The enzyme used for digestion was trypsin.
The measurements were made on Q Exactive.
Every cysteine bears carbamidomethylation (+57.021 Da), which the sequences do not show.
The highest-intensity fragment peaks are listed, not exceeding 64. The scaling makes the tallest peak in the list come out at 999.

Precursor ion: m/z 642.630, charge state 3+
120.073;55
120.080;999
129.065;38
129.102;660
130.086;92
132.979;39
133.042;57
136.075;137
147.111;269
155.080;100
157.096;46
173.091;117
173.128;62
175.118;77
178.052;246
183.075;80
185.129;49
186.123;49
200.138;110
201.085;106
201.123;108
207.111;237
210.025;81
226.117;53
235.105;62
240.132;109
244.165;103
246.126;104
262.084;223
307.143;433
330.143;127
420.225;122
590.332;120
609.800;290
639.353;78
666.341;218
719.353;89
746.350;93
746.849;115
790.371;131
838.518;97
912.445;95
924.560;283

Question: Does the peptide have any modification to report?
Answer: No, none to report.

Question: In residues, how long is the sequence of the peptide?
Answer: Length: 16 residues.

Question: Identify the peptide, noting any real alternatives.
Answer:
1. EAFSCIDQNRDGIICK (0.99)

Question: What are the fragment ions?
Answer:
147.111  y1
307.143  y2
420.225  y3
590.332  y5
609.800  y10++
666.341  y11++
746.350  y12++
201.085  b2
129.102  y1-H2O
130.086  y1-NH3
183.075  b2-H2O
330.143  b3-H2O
173.091  a2
207.111  internal-FS-CO
235.105  internal-FS
120.080  immonium F
133.042  immonium C(cam)
746.849  y12++ 13C

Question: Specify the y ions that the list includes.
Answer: y1, y2, y3, y5, y10, y11 and y12.

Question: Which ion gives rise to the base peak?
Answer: The ion immonium F accounts for m/z 120.080: the immonium ion of phenylalanine.